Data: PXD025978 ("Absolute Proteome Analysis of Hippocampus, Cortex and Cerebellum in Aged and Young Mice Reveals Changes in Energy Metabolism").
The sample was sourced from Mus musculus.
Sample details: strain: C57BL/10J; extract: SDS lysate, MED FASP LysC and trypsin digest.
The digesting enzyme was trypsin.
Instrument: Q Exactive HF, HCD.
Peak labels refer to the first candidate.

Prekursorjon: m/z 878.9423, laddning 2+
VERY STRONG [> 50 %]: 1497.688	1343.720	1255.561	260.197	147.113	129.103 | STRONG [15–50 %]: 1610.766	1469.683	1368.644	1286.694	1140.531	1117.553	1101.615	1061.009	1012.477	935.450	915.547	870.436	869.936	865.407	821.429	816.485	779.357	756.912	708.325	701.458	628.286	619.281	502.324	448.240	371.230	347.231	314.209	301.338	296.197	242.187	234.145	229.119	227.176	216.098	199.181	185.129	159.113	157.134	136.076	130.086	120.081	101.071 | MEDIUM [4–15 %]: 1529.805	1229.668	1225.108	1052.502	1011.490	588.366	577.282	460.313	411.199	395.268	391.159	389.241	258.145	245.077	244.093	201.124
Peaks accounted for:
  101.071 imm(Q)
  120.081 imm(F)
  129.103 y1-H2O
  130.086 y1-NH3
  136.076 imm(Y)
  147.113 y1
  201.124 internal SL
  216.098 internal QD-CO
  229.119 internal DL
  242.187 y2-H2O
  244.093 internal QD
  245.077 b2
  260.197 y2
  371.230 y3-H2O
  389.241 y3
  391.159 internal FQD
  502.324 y4
  619.281 b10-H2O^2
  628.286 b10^2
  756.912 y12^2
  821.429 y13^2
  865.407 b7
  869.936 prec-H2O^2
  870.436 prec-NH3^2
  1012.477 b8
  1140.531 b9
  1255.561 b10
  1368.644 b11
  1469.683 a12
  1497.688 b12
  1610.766 b13
Suggested sequence: DETYRSLFQDLELK, 0.99
Modifications: none
Molecular formula: C78H121N19O27
Backbone bonds with an ion: 9 of 13
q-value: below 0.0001
Protein match: Glutamate receptor 2 (Gria2, P23819)
Position in protein: 189-202
Further peaks fit a co-eluting peptide: ILSVGGGAGEVDLQILSK, 2+, precursor 878.50. Ions: b2 227.176, y2 234.145, b3 314.209, y3 347.231, y4 460.313, y6 701.458, y7 816.485, y8 915.547, y10 1101.615, y12 1229.668, y13 1286.694, y14 1343.720